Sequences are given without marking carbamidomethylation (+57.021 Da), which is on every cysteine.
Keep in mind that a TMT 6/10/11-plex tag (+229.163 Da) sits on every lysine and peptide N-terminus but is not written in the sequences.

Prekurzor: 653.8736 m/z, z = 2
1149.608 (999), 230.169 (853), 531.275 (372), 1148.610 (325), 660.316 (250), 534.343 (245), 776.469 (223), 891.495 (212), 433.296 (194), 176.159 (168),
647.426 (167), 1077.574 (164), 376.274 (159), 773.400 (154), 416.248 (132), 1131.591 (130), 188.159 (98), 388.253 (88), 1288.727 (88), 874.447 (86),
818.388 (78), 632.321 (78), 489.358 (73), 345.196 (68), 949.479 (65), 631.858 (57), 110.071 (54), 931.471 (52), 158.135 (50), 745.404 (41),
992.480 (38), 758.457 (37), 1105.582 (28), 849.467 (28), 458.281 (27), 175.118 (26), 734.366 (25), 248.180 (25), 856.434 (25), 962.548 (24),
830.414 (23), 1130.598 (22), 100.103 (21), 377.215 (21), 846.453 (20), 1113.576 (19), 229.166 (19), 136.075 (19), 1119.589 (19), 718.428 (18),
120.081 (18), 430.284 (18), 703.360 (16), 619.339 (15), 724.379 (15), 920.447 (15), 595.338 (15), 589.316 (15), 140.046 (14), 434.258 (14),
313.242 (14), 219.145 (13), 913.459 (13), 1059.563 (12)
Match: DLMNDLK
Confidence: 90%
Could also be: nothing close
Modified residues: only the fixed ones | Calculated monoisotopic mass: 1305.7368 Da | Intensity explained: 22% | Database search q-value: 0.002 | Source protein: Annexin (NEMVEDRAFT_v1g195888, A7T6G0) | Residues: 37-43 | Species: Nematostella vectensis | Measured neutral mass: 1305.733 Da
Matched peaks: whole tag = 230.169 | b1 = 345.196 | y1 = 376.274 | a2 = 430.284 | b2 = 458.281 | y2 = 489.358 | b3 = 589.316 | b4 = 703.360 | y4 = 718.428 | b5 = 818.388 | y5 = 849.467 | b6-H2O = 913.459 | b6 = 931.471 | y6 = 962.548

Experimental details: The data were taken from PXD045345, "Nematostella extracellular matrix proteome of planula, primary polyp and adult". The sample was obtained from Nematostella vectensis. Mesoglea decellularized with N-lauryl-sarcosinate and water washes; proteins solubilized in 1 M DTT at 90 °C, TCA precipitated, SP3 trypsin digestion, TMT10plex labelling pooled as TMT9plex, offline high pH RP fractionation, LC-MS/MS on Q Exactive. Sample details: material: decellularized mesoglea (extracellular matrix). The protease used was trypsin. Recorded on Q Exactive.